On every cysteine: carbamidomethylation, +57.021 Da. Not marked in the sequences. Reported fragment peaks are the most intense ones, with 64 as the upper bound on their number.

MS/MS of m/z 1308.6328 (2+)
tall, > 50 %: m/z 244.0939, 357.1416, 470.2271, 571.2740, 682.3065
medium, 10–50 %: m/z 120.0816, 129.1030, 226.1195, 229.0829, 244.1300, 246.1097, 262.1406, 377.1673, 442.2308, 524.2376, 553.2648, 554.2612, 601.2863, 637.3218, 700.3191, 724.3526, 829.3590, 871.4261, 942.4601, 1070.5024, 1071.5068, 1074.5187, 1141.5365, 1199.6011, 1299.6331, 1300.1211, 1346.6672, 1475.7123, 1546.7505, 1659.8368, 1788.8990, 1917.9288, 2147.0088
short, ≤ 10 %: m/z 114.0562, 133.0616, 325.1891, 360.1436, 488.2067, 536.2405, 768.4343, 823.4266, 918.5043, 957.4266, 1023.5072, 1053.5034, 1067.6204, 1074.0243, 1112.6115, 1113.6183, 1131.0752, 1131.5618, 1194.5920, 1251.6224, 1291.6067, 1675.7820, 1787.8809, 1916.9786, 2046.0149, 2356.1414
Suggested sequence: [Acetyl]-ADQLTEEQIAEFKEAFSLFDKD
How sure: firm, 99%
Runners-up: none
Modifications: acetylation on the N-terminus
Formula: C117H174N26O42
Precursor mass error: +8.8 ppm
Measured neutral mass: 2615.251 Da
Peak annotations:
m/z 114.0562: b1
m/z 120.0816: immonium F
m/z 229.0829: b2
m/z 244.0939: int(DQ)
m/z 244.1300: y2-H2O
m/z 262.1406: y2
m/z 357.1416: b3
m/z 360.1436: y3-NH3
m/z 377.1673: y3
m/z 442.2308: a4
m/z 470.2271: b4
m/z 524.2376: y4
m/z 553.2648: b5-H2O
m/z 571.2740: b5
m/z 637.3218: y5
m/z 682.3065: b6-H2O
m/z 700.3191: b6
m/z 724.3526: y6
m/z 829.3590: b7
m/z 871.4261: y7
m/z 942.4601: y8
m/z 957.4266: b8
m/z 1053.5034: y9-H2O
m/z 1070.5024: b9
m/z 1071.5068: y9
m/z 1074.0243: y18++
m/z 1074.5187: y18++ isotope
m/z 1141.5365: b10
m/z 1194.5920: y20++
m/z 1199.6011: y10
m/z 1299.6331: parent-H2O++
m/z 1300.1211: parent-NH3++
m/z 1346.6672: y11
m/z 1475.7123: y12
m/z 1546.7505: y13
m/z 1659.8368: y14
m/z 1787.8809: y15
m/z 1788.8990: y15 isotope
m/z 2147.0088: y18

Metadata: organism=Homo sapiens. Fragmentation: HCD.